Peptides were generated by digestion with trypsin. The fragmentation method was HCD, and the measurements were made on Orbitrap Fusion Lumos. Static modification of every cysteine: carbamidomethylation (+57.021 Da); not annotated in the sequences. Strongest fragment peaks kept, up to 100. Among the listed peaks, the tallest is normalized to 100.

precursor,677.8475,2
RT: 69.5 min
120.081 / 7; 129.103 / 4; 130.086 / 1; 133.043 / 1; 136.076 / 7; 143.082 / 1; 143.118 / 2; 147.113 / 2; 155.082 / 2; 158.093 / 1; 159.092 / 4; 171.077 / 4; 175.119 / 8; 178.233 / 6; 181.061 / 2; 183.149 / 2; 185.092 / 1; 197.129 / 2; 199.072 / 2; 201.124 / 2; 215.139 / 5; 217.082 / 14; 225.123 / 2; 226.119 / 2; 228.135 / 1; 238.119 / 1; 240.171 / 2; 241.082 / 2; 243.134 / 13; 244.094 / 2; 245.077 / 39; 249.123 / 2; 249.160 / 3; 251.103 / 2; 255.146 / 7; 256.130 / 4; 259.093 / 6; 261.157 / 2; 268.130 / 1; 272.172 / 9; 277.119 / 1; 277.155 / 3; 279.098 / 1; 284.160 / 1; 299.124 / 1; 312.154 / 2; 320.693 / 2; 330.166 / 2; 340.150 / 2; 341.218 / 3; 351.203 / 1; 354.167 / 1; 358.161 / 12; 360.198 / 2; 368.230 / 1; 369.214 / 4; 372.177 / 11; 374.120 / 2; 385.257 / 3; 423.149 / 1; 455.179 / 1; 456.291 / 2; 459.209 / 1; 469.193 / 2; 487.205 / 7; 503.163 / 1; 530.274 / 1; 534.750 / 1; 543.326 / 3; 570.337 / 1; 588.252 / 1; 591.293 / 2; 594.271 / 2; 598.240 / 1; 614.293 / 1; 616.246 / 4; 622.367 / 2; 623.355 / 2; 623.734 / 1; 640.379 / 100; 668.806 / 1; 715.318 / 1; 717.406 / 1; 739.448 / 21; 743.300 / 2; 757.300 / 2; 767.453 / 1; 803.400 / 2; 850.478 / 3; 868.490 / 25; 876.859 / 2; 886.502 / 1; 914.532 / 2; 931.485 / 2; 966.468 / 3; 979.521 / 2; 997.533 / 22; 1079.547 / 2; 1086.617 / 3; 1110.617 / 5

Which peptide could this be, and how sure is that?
{"N(deam)Q(deam)LEEVPSALPR": "99%"}

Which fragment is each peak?
y1 175.119, y2 272.172, y3 385.257, y4 456.291, y5 543.326, y6 640.379, y6^2 320.693, y7 739.448, y8 868.490, y9 997.533, y10 1110.617, b2 245.077, b3 358.161, b4 487.205, b5 616.246, b6 715.318, y1-NH3 158.093, y2-NH3 255.146, y3-NH3 368.230, y6-H2O 622.367, y6-NH3 623.355, y8-H2O 850.478, y9-H2O 979.521, b3-H2O 340.150, b4-H2O 469.193, b5-H2O 598.240, a2 217.082, a3 330.166, a4 459.209, a5 588.252, int PS 185.092, int VP 197.129, int Q(deam)L-CO 215.139, int PSA-H2O 238.119, int EE-H2O 241.082, int Q(deam)L 243.134, int PSA 256.130, int EE 259.093, int VPS 284.160, int Q(deam)LE-H2O 354.167, int PSAL 369.214, int Q(deam)LE 372.177

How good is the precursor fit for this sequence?
The m/z should be 677.8461 in theory, so the error is +2.1 ppm.

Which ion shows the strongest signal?
Ion: y6. m/z: 640.379. Corresponds to the last 6 residues (PSALPR), charge 1+.

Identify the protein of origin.
Prolargin (PRELP, P51888), residues 160 to 171.